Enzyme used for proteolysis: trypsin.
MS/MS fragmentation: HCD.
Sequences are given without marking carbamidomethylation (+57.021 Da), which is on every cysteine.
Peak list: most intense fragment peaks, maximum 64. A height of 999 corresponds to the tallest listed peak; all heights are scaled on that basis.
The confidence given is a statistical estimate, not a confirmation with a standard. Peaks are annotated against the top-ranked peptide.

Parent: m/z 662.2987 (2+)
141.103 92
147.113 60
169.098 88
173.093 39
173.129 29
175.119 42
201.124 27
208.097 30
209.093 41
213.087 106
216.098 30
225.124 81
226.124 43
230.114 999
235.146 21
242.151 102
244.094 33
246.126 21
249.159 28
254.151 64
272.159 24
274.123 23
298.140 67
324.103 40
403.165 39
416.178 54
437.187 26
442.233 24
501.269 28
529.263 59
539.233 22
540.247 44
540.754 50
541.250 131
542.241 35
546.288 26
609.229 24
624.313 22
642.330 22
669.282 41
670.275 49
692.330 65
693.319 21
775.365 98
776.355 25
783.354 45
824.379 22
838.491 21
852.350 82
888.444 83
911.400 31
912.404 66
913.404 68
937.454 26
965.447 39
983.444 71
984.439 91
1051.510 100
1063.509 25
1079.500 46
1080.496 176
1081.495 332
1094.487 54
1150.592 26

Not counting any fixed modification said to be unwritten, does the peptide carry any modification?
No modifications to list.

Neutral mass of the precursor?
1322.583 Da, which is the difference m/z − 1.00728 multiplied by 2.

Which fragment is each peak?
y2-NH3+ at 213.087; y2+ at 230.114; internal CIE at 403.165; b4+ at 416.178; internal IYC at 437.187; a5+ at 501.269; b5+ at 529.263; b9-NH3++ at 539.233; b6+ at 692.330; b7+ at 852.350; a8+ at 937.454; b8+ at 965.447; b9+ at 1094.487

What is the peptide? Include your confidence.
DKGDIYCIEPN
Match confidence: near certain
Other possibilities: nothing close

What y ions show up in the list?
y2.

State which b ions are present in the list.
b4, b5, b6, b7, b8 and b9.

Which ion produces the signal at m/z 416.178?
Ion b4+ is the peak at m/z 416.178: the first 4 residues (DKGD), charge 1+.

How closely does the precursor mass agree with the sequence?
Calc. m/z 662.2979, error +1.2 ppm.